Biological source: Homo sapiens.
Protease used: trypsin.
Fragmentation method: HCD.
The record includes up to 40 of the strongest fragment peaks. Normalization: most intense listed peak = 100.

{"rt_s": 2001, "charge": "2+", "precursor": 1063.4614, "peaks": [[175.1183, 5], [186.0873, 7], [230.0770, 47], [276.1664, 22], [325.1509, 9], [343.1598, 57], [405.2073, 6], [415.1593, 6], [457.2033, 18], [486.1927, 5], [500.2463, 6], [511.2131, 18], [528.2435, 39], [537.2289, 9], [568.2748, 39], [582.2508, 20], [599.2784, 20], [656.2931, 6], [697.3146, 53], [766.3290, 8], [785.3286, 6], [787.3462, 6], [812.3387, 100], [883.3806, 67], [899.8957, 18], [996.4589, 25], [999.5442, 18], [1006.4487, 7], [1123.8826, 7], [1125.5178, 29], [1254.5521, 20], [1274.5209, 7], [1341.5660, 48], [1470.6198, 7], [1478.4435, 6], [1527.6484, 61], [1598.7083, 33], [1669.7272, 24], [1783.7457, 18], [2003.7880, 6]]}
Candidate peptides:
- NDINAAGESEELAN[+0.9840]EYETR - 0.99
Theoretical neutral mass: 2124.9084 Da
Precursor error: -0.0 ppm
Bond coverage: 18 of 18
Protein: Transient receptor potential cation channel subfamily M member 8 (TRPM8, Q7Z2W7)
Residues: 606-624
Protein's organism: Homo sapiens
Order not fixed by the main ion series: none
Annotation:
| m/z | ion |
|---|---|
| 175.12 | y1+ |
| 276.17 | y2+ |
| 405.21 | y3+ |
| 568.27 | y4+ |
| 697.31 | y5+ |
| 812.34 | y6+ |
| 883.38 | y7+ |
| 996.46 | y8+ |
| 1125.52 | y9+ |
| 1254.55 | y10+ |
| 1341.57 | y11+ |
| 1470.62 | y12+ |
| 1527.65 | y13+ |
| 1598.71 | y14+ |
| 1669.73 | y15+ |
| 1783.75 | y16+ |
| 1006.45 | y18++ |
| 230.08 | b2+ |
| 343.16 | b3+ |
| 457.20 | b4+ |
| 528.24 | b5+ |
| 599.28 | b6+ |
| 656.29 | b7+ |
| 785.33 | b8+ |
| 325.15 | b3-H2O+ |
| 511.21 | b5-NH3+ |
| 582.25 | b6-NH3+ |
| 500.25 | a5+ |
| 186.09 | NA internal |